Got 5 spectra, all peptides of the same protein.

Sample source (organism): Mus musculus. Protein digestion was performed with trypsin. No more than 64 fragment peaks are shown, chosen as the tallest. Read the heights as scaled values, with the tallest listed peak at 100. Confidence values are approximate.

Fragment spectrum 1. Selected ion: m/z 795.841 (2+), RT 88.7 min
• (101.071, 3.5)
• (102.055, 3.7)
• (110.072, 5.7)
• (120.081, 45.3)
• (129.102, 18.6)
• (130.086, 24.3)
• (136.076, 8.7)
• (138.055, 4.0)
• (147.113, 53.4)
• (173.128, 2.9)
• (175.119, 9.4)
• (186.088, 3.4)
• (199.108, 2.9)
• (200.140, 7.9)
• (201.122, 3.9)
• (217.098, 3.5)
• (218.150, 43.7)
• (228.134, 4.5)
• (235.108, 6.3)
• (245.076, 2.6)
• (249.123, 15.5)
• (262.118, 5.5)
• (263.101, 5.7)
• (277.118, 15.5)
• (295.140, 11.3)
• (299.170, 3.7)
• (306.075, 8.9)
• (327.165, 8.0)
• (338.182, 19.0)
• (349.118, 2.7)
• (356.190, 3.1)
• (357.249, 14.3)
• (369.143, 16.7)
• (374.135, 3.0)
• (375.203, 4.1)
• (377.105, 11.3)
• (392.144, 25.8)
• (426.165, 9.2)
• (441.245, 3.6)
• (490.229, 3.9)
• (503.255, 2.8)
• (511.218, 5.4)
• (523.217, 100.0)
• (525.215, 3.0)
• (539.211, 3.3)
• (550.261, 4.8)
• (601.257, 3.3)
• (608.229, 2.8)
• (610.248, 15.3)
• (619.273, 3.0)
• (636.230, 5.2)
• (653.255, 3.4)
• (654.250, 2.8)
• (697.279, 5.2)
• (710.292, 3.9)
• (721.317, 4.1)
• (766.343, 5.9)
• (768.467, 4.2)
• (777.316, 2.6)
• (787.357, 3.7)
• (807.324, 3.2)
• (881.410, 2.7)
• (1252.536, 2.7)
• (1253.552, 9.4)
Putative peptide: FEDFNLQSSPGC(+47.98)AK (prob. 90%)
Labelled peaks: 523.217 (y5), 147.113 (y1), 120.081 (Imm-F), 218.150 (y2), 392.144 (b3), 130.086 (y1-NH3), 129.102 (y1-H2O), 369.143 (y3), 277.118 (b2), 249.123 (a2), 610.248 (y6), 426.165 (y4), 306.075 (internal PGC(+47.98)), 200.140 (y2-H2O), 235.108 (internal DF-CO), 766.343 (b6), 263.101 (internal DF), 262.118 (internal FN), 511.218 (a4), 636.230 (b5-NH3), 697.279 (y7), 228.134 (internal NL), 375.203 (internal FNL), 201.122 (y2-NH3), 490.229 (internal DFNL), 102.055 (Imm-E), 101.071 (Imm-Q), 653.255 (b5), 539.211 (b4), 807.324 (y8-H2O), 356.190 (internal NLQ), 374.135 (b3-H2O), 245.076 (internal ED)

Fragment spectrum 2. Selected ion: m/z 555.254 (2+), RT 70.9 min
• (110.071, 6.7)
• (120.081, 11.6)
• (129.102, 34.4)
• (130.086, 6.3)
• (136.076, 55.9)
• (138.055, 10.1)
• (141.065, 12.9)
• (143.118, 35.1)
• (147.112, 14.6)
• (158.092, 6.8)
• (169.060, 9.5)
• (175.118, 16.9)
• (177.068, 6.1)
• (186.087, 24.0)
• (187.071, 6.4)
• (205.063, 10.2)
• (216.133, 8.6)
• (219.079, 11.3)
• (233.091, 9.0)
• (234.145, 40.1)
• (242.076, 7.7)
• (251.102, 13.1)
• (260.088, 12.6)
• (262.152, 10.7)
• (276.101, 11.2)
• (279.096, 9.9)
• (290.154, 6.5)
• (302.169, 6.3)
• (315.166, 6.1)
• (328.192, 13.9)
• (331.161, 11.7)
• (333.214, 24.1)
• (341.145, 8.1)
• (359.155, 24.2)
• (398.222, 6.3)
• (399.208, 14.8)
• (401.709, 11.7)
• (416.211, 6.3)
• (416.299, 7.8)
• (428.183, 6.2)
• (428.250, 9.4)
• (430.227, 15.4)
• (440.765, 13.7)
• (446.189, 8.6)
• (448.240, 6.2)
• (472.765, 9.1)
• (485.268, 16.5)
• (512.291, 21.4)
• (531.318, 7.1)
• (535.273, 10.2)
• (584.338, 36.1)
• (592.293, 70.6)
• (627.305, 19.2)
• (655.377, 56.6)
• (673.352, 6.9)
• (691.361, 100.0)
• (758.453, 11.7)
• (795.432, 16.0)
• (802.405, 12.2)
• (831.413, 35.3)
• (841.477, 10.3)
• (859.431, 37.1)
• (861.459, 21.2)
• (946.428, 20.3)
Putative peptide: YDGFDIHSR (prob. 99%)
Labelled peaks: 136.076 (Imm-Y), 831.413 (y7), 512.291 (y4), 946.428 (y8), 175.118 (y1), 399.208 (y3), 251.102 (a2), 120.081 (Imm-F), 262.152 (y2), 279.096 (b2), 158.092 (y1-NH3), 110.071 (Imm-H), 416.211 (y7^2)

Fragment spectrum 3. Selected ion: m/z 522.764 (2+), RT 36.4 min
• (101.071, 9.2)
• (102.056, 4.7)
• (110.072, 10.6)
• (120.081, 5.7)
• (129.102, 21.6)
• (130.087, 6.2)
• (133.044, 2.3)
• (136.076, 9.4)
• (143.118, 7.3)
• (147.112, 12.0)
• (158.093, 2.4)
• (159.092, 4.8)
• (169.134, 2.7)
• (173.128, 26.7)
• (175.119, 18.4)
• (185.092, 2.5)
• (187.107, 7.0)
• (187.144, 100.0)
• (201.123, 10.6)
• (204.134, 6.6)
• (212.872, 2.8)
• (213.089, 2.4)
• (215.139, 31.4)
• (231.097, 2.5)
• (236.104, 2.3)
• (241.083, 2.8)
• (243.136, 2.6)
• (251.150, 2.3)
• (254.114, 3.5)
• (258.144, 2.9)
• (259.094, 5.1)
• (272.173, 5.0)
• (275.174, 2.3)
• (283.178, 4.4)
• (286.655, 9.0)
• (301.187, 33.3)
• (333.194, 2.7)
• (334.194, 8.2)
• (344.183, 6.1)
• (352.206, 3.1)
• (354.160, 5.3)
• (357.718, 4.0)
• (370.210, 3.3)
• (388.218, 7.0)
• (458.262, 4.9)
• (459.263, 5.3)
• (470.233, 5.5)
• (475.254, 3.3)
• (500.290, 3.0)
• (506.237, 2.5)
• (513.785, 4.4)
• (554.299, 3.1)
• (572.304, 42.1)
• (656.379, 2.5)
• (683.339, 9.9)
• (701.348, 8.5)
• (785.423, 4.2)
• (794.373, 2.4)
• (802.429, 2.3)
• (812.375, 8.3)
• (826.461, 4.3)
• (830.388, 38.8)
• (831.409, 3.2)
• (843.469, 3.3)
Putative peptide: TLEEPSSPGK (prob. 99%)
Labelled peaks: 187.144 (a2), 572.304 (y6), 830.388 (y8), 301.187 (y3), 215.139 (b2), 129.102 (y1-H2O), 147.112 (y1), 683.339 (y7-H2O), 286.655 (y6^2), 701.348 (y7), 812.375 (y8-H2O), 388.218 (y4), 187.107 (y2-NH3), 204.134 (y2), 130.087 (y1-NH3), 344.183 (b3), 259.094 (internal EE), 102.056 (Imm-E), 283.178 (y3-H2O), 475.254 (y5), 370.210 (y4-H2O), 554.299 (y6-H2O), 241.083 (internal EE-H2O), 243.136 (internal LE), 231.097 (internal EE-CO), 185.092 (internal PS)

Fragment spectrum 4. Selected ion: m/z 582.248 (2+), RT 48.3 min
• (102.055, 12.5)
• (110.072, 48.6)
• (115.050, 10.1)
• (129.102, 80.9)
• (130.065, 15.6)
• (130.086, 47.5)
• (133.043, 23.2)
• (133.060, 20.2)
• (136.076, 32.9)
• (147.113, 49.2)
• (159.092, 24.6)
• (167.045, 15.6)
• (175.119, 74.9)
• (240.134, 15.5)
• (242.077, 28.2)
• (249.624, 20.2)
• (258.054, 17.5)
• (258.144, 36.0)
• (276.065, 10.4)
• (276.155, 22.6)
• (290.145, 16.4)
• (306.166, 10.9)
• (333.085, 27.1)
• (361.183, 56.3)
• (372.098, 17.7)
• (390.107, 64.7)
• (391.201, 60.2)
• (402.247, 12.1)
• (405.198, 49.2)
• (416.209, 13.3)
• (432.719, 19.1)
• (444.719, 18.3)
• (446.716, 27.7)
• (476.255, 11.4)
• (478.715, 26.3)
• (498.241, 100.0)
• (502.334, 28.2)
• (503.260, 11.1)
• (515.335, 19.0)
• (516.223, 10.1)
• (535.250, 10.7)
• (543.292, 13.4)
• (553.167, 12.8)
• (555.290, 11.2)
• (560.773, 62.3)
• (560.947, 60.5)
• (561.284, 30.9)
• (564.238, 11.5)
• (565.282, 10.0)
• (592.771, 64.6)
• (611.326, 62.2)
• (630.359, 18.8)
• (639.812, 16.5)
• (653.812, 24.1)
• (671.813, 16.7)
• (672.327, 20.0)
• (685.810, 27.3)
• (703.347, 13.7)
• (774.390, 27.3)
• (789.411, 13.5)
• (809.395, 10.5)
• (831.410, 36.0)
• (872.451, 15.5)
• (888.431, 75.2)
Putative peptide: (+27.99)-SC(+57.02)GGYLHADR (prob. 90%)
Labelled peaks: 498.241 (y4), 888.431 (y8), 175.119 (y1), 390.107 (b4), 611.326 (y5), 361.183 (y3), 110.072 (Imm-H), 831.410 (y7), 136.076 (Imm-Y), 774.390 (y6), 333.085 (b3), 133.043 (Imm-C(cam)), 444.719 (y8^2), 372.098 (b4-H2O), 258.054 (b2-H2O), 290.145 (y2), 416.209 (y7^2), 553.167 (b5), 306.166 (y5^2), 276.065 (b2), 516.223 (y9-NH3^2)

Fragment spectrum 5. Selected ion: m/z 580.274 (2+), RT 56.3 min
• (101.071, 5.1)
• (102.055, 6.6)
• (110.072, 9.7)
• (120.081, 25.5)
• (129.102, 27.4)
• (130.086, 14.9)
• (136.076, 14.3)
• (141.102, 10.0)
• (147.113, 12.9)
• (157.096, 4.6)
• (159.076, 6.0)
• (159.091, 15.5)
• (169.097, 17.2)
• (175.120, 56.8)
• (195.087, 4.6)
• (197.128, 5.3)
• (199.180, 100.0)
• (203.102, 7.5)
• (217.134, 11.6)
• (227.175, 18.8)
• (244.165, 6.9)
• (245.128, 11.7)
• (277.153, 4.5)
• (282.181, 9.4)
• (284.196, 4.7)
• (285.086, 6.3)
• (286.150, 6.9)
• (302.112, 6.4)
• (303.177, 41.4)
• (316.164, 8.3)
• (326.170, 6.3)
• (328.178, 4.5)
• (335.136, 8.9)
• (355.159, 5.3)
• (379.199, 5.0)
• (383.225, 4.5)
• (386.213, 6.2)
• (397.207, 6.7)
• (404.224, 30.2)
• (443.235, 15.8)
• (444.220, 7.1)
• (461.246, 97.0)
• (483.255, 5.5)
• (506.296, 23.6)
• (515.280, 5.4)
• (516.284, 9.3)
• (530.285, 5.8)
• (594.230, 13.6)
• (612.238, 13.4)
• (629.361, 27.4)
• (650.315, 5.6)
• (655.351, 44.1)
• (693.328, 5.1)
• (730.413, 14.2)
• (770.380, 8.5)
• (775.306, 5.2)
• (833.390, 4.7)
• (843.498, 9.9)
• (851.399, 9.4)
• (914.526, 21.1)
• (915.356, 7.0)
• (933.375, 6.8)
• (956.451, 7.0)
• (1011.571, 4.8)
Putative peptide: LIGTYC(+47.98)GTQR (prob. 90%)
Labelled peaks: 199.180 (a2), 461.246 (y4), 175.120 (y1), 303.177 (y2), 404.224 (y3), 227.175 (b2), 443.235 (y4-H2O), 136.076 (Imm-Y), 594.230 (y5-H2O), 612.238 (y5), 444.220 (y4-NH3), 915.356 (y8-H2O), 286.150 (y2-NH3), 933.375 (y8), 386.213 (y3-H2O), 159.076 (internal GT), 775.306 (y6), 101.071 (Imm-Q), 284.196 (b3)

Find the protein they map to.
Cubilin (Cubn, Q9JLB4).